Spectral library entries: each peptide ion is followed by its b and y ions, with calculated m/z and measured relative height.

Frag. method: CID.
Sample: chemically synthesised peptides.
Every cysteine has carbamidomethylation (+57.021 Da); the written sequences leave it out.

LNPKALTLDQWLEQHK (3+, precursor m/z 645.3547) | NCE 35
[
227.145 (0.11) (b4++)
262.663 (0.05) (b5++)
284.172 (0.16) (y2)
327.682 (0.16) (y5++)
369.729 (0.05) (b7++)
412.230 (0.42) (y3)
420.722 (0.21) (y6++)
426.271 (0.11) (b8++)
453.282 (0.42) (b4)
483.785 (0.26) (b9++)
484.751 (0.53) (y7++)
524.319 (0.47) (b5)
541.273 (0.95) (y4)
542.265 (0.42) (y8++)
547.814 (0.32) (b10++)
598.807 (0.26) (y9++)
637.403 (0.32) (b6)
649.330 (0.11) (y10++)
654.357 (0.90) (y5)
697.396 (0.26) (b12++)
705.872 (0.37) (y11++)
738.451 (0.53) (b7)
741.391 (0.90) (y12++)
761.917 (0.32) (b13++)
805.438 (0.21) (y13++)
825.946 (0.16) (b14++)
840.436 (1.00) (y6)
851.535 (0.53) (b8)
853.965 (0.74) (y14++)
894.476 (0.21) (b15++)
910.986 (0.47) (y15++)
966.562 (0.47) (b9)
968.495 (0.21) (y7)
1083.522 (0.21) (y8)
1094.620 (0.37) (b10)
1280.700 (0.05) (b11)
]

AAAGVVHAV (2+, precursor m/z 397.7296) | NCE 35
[
118.086 (0.01) (y1)
143.081 (0.27) (b2)
189.123 (0.03) (y2)
213.129 (0.02) (y4++)
214.119 (0.19) (b3)
262.663 (0.01) (y5++)
271.140 (0.09) (b4)
291.174 (0.01) (y6++)
303.672 (0.01) (b7++)
326.182 (0.14) (y3)
326.692 (0.54) (y7++)
339.190 (0.12) (b8++)
362.211 (0.06) (y8++)
370.208 (0.73) (b5)
425.251 (0.98) (y4)
469.277 (0.10) (b6)
524.319 (0.13) (y5)
581.341 (0.56) (y6)
606.336 (0.07) (b7)
652.378 (1.00) (y7)
677.373 (0.05) (b8)
723.415 (0.02) (y8)
]

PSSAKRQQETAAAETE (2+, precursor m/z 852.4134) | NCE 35
[
471.256 (0.03) (b5)
520.225 (0.02) (y5)
557.286 (0.02) (b10++)
591.262 (0.02) (y6)
592.805 (0.05) (b11++)
627.357 (0.05) (b6)
628.323 (0.37) (b12++)
663.842 (0.48) (b13++)
681.336 (0.01) (y12++)
692.310 (0.06) (y7)
716.855 (0.04) (y13++)
728.363 (1.00) (b14++)
755.416 (0.07) (b7)
760.371 (0.04) (y14++)
778.887 (0.51) (b15++)
803.887 (0.10) (y15++)
821.352 (0.07) (y8)
883.474 (0.08) (b8)
949.411 (0.02) (y9)
1012.517 (0.19) (b9)
1113.565 (0.08) (b10)
1184.602 (0.15) (b11)
1233.571 (0.05) (y11)
1255.639 (0.11) (b12)
1326.676 (0.05) (b13)
1361.666 (0.03) (y12)
1455.719 (0.01) (b14)
]

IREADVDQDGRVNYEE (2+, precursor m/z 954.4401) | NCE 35
[
399.235 (0.02) (b3)
470.272 (0.02) (b4)
585.299 (0.51) (b5)
628.305 (0.03) (b11++)
677.839 (0.01) (b12++)
684.367 (0.05) (b6)
719.808 (0.03) (y12++)
734.861 (0.05) (b13++)
799.394 (0.78) (b7)
809.379 (0.01) (y6)
816.392 (0.04) (b14++)
866.400 (1.00) (y7)
880.914 (0.32) (b15++)
897.898 (0.02) (y15++)
927.453 (0.03) (b8)
981.427 (0.04) (y8)
1042.480 (0.83) (b9)
1099.501 (0.01) (b10)
1109.486 (0.46) (y9)
1224.513 (0.06) (y10)
1323.581 (0.44) (y11)
1438.608 (0.03) (y12)
1509.645 (0.04) (y13)
1638.688 (0.03) (y14)
]

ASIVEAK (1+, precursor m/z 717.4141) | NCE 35
[
218.150 (0.42) (y2)
272.160 (0.37) (b3)
347.193 (0.72) (y3)
371.229 (0.63) (b4)
446.261 (1.00) (y4)
500.271 (0.91) (b5)
559.345 (0.47) (y5)
571.309 (0.70) (b6)
646.377 (0.12) (y6)
]

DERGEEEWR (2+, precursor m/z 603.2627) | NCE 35
[
361.198 (0.27) (y2)
401.178 (0.01) (b3)
481.228 (0.14) (y7++)
490.241 (0.04) (y3)
545.749 (1.00) (y8++)
587.242 (0.04) (b5)
619.283 (0.04) (y4)
716.285 (0.05) (b6)
805.348 (0.05) (y6)
845.327 (0.22) (b7)
1031.406 (0.03) (b8)
]

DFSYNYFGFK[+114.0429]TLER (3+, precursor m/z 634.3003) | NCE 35
[
263.103 (0.14) (b2)
304.162 (0.03) (y2)
350.135 (0.04) (b3)
380.719 (0.05) (y5++)
417.246 (0.02) (y3)
454.253 (0.03) (y6++)
482.764 (0.10) (y7++)
518.293 (0.09) (y4)
556.298 (0.08) (y8++)
637.830 (0.01) (y9++)
692.304 (0.01) (b10++)
694.852 (0.11) (y10++)
760.431 (0.02) (y5)
776.383 (0.17) (y11++)
790.304 (0.02) (b6)
819.899 (1.00) (y12++)
937.373 (0.01) (b7)
964.521 (0.02) (y7)
1111.589 (0.01) (y8)
]

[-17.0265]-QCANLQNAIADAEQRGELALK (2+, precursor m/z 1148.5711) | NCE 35
[
331.234 (0.01) (y3)
343.107 (0.02) (b3)
444.318 (0.06) (y4)
457.150 (0.11) (b4)
570.234 (0.47) (b5)
630.382 (0.03) (y6)
650.846 (0.04) (y12++)
698.293 (0.06) (b6)
742.907 (0.02) (y14++)
786.483 (0.11) (y7)
799.928 (0.05) (y15++)
812.336 (0.11) (b7)
833.884 (0.02) (b15++)
863.958 (0.03) (y16++)
883.373 (1.00) (b8)
914.542 (0.18) (y8)
920.500 (0.07) (y17++)
926.916 (0.02) (b17++)
977.521 (0.08) (y18++)
983.458 (0.01) (b18++)
996.457 (0.12) (b9)
1013.040 (0.02) (y19++)
1018.976 (0.01) (b19++)
1043.584 (0.10) (y9)
1067.494 (0.05) (b10)
1093.055 (0.01) (y20++)
1114.621 (0.83) (y10)
1182.521 (0.01) (b11)
1229.648 (0.22) (y11)
1253.558 (0.01) (b12)
1300.686 (0.50) (y12)
1413.770 (0.20) (y13)
1484.807 (0.15) (y14)
1598.850 (0.15) (y15)
1666.760 (0.06) (b15)
1723.782 (0.02) (b16)
1726.908 (0.04) (y16)
1852.824 (0.13) (b17)
1965.908 (0.07) (b18)
]

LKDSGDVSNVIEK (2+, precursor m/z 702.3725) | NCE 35
[
242.186 (0.10) (b2)
276.155 (0.06) (y2)
357.213 (0.08) (b3)
358.185 (0.01) (b7++)
389.239 (0.10) (y3)
444.245 (0.03) (b4)
488.308 (0.04) (y4)
501.267 (0.03) (b5)
602.351 (0.07) (y5)
616.294 (0.18) (b6)
645.830 (0.38) (y12++)
689.383 (0.25) (y6)
715.362 (0.07) (b7)
788.451 (0.31) (y7)
802.394 (0.03) (b8)
903.478 (0.10) (y8)
916.437 (0.03) (b9)
960.500 (0.21) (y9)
1015.505 (0.13) (b10)
1047.532 (0.34) (y10)
1128.589 (0.17) (b11)
1162.559 (1.00) (y11)
1257.632 (0.12) (b12)
]